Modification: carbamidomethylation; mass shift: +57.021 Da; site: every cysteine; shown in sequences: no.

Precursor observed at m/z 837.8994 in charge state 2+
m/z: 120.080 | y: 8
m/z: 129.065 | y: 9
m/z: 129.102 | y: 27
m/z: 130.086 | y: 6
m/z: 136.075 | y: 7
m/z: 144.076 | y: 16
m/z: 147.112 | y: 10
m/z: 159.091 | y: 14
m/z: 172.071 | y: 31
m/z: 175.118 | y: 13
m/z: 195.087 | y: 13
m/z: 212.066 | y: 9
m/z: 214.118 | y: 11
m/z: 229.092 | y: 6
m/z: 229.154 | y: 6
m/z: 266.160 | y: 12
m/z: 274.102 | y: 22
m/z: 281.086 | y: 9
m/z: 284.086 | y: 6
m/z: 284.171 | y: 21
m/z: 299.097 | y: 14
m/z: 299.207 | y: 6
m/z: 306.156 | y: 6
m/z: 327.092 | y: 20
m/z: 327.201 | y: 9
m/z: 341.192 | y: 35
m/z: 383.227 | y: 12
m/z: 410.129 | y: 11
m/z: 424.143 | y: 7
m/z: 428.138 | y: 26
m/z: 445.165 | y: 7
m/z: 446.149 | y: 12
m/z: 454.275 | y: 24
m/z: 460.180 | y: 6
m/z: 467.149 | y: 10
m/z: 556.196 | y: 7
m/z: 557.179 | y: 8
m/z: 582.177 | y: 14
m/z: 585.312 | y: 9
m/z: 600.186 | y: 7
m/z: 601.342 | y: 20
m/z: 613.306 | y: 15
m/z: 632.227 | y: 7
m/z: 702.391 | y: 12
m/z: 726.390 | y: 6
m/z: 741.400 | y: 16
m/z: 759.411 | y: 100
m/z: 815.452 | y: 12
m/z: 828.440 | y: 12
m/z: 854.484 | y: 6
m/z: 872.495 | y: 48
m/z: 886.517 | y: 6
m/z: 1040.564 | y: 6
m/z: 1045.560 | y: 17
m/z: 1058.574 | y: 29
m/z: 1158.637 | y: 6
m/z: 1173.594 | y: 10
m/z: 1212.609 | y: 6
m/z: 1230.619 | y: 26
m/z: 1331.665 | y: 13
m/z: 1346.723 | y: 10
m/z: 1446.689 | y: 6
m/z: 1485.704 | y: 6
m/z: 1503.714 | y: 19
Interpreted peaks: y1 +K 147.112 | y2 +H 284.171 | y3 +G 341.192 | y4 +L 454.275 | y5 +F 601.342 | y6 +T 702.391 | y7 +G 759.411 | y8 +I 872.495 | y9 +W 1058.574 | y10 +D 1173.594 | y11 +G 1230.619 | y12 +T 1331.665 | y13 +D 1446.689 | y14 +G 1503.714 | b1 +[Carbamyl]-Q 172.071 | b2 +G 229.092 | b4 +DT 445.165 | y1-H2O 129.102 | y1-NH3 130.086 | y2-H2O 266.160 | y7-H2O 741.400 | y8-H2O 854.484 | y9-H2O 1040.564 | y11-H2O 1212.609 | y14-H2O 1485.704 | b2-NH3 212.066 | b3-NH3 327.092 | b4-NH3 428.138 | b6-NH3 600.186 | a1 144.076 | GH internal 195.087 | GDT internal 274.102 | TGDW internal 460.180 | immonium F 120.080 | immonium W 159.091
Leading candidate: [Carbamyl]-QGDTGDWIGTFLGHK
Reliability: 0.99
Alternatives: n/a
PTMs: carbamylation on the N-terminus
Precursor error: +2.7 ppm
Matched intensity: 70%
Protein match: Serine-threonine kinase receptor-associated protein (STRAP, Q9Y3F4)
Protein positions: 45-59
Taxon: Homo sapiens

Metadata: Source organism: Homo sapiens. Sample conditions: clinical group: histologically normal; time: fetal; material: testis; extract: basic reversed-phase peptide fractionation; method: basic reversed-phase fractionation, LTQ Orbitrap Elite; fraction: 17. Digestion enzyme: trypsin. Fragmentation type: HCD.